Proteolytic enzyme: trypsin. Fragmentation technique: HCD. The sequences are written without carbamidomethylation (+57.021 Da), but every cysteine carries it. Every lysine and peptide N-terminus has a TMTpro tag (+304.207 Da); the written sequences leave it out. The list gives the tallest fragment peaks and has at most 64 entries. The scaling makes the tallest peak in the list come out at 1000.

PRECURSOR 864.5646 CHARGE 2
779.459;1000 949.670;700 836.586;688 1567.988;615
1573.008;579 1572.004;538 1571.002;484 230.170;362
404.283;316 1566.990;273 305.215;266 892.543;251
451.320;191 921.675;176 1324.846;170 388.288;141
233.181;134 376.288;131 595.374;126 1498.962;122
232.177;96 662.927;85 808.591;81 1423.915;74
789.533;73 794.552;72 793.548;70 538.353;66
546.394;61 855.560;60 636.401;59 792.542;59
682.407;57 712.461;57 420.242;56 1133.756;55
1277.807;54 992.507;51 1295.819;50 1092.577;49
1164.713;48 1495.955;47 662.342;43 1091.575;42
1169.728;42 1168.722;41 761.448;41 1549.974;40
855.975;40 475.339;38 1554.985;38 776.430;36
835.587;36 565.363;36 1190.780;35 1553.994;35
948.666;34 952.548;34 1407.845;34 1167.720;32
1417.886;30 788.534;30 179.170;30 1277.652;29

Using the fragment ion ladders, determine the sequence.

The precursor, m/z 864.5646 with charge state 2+, has neutral mass 1727.115 Da.

The y ladder begins at 19.018 (water plus a proton) and is read from the C-terminus:
y1 451.320: +432.302 = K(+304.21)
y2 538.353: +87.033 = S
y3 595.374: +57.021 = G
y4 682.407: +87.033 = S
y5 779.459: +97.052 = P
y6 892.543: +113.084 = L/I
y7 1324.846: +432.303 = K(+304.21)
Taking the last y ion from MH+ leaves 403.28 = V with the terminal +304.21

b series, N-terminal residue first, counted from a proton (1.007):
b1 404.283: +403.276 = V with the terminal +304.21
b2 836.586: +432.303 = K(+304.21)
b3 949.670: +113.084 = L/I
b5 1133.756: +184.086 = a gap that fits P + S (order open)
b6 1190.780: +57.024 = G
b7 1277.807: +87.027 = S
From the final b ion to the whole peptide (MH+ minus water): 432.30 = K(+304.21)

matched_peptide = VKLPSGSK; calculated_mass = 1727.113 Da. The steps do not tell L from I, so the letters chosen there are not shown by the ladders.

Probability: 99%
Matched peaks: {"tag ion": 305.215, "a1": 376.288, "b1": 404.283, "y1": 451.320, "y2": 538.353, "internal KL": 546.394, "y3": 595.374, "y7++": 662.927, "y4": 682.407, "y5-H2O": 761.448, "y5": 779.459, "a2": 808.591, "b2": 836.586, "precursor-H2O++": 855.560, "y6": 892.543, "a3": 921.675, "b3": 949.670, "b5": 1133.756, "b6": 1190.780, "b7": 1277.807, "y7": 1324.846}